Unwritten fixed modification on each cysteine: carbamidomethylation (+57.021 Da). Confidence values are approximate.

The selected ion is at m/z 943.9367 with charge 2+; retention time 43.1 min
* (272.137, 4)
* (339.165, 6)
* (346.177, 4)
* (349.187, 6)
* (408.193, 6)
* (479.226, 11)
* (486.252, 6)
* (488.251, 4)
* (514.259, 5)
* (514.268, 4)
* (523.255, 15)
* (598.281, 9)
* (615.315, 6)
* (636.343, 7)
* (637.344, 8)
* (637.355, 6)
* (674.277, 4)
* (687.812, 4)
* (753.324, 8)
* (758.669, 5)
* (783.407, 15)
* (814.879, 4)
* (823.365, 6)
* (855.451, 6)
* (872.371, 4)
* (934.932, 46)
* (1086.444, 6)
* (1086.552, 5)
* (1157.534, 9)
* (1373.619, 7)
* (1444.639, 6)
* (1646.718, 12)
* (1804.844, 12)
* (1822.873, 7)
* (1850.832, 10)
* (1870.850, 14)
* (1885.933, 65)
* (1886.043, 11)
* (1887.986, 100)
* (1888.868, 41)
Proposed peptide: QIGGSATDGMDAFLGTM[Oxidation]AK - fairly high
Mods: oxidation on M17
Monoisotopic mass: 1885.8550 Da
Precursor error: +2.0 ppm
Explained intensity: 27%
Cleavages seen: 8 of 18
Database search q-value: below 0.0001
Protein match: Thiol-activated cytolysin (D1632_06860, A0A3M7LD21)
Location: 314-332
Species: Chryseobacterium nematophagum
Neutral mass: 1885.859 Da
Ion assignments: 523.255 (y5) | 636.343 (y6 +L) | 783.407 (y7 +F) | 1157.534 (y11) | 1373.619 (y13 +TD) | 1444.639 (y14 +A) | 823.365 (y17^2 +GGS) | 514.259 (b6) | 615.315 (b7 +T) | 339.165 (b4-NH3) | 598.281 (b7-NH3) | 1086.444 (b12-H2O) | 934.932 (parent-H2O^2)

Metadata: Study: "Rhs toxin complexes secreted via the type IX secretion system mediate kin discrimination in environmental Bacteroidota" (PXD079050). Sample origin: Chryseobacterium nematophagum. The digest was prepared with trypsin. Instrument of acquisition: timsTOF HT.